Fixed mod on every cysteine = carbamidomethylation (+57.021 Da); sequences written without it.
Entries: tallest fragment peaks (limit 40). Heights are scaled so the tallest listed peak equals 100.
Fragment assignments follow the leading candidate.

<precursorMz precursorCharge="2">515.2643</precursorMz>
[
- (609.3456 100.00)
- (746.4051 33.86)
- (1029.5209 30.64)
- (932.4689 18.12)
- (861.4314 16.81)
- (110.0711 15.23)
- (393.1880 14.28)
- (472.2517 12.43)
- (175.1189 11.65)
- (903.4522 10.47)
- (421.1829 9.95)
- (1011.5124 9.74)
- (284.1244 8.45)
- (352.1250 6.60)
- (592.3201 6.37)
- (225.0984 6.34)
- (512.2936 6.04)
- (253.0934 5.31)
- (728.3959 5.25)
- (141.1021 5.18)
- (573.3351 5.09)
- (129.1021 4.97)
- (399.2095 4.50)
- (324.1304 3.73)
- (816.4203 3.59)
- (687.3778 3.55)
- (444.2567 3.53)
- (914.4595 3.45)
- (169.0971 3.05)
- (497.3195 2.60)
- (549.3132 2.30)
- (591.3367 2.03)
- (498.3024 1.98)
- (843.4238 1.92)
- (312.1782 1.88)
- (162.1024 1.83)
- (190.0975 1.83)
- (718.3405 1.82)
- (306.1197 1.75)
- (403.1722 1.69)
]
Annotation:
imm. H: 110.07
a2: 141.10
b2: 169.10
y1: 175.12
internal SH: 225.10
internal DH: 253.09
b3: 284.12
y2: 312.18
internal ADH: 324.13
a4: 393.19
y3: 399.21
b4-H2O: 403.17
b4: 421.18
y4: 512.29
y5-H2O: 591.34
y5-NH3: 592.32
y5: 609.35
y6-H2O: 728.40
y6: 746.41
y7-H2O: 843.42
y7: 861.43
y8-H2O: 914.46
y8: 932.47
precursor: 1029.52
Peptide matches:
1. PADHPLSHR (confidence 99%)
Modifications: none
Elemental formula: C44H68N16O13
Calculated mass: 1028.5152 Da
Error: -1.1 ppm
Intensity explained: 81%
Termini: one end was not made by the enzyme

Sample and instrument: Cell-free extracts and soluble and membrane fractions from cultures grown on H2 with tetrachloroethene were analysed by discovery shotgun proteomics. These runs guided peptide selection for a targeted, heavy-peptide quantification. Digested with trypsin. Which instrument? Orbitrap Exploris 480.